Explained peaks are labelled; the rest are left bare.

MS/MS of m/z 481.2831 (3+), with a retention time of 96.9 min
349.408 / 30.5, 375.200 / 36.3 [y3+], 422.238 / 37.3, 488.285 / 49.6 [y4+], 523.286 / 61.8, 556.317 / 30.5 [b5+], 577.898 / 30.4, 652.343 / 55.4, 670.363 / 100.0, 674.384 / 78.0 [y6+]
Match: KNLEAIVSVIAER (confidence 90%)
PTMs: none
Mass error: -1.8 ppm
Matched intensity: 38%
Observed mass: 1440.827 Da
Stretches of unproven order: K1-A5, I6-V7, S8-V9, A11-R13

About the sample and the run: Material from Mus musculus was analysed. Proteins were cut into peptides with trypsin. Recorded with HCD fragmentation (instrument: Orbitrap Exploris 480).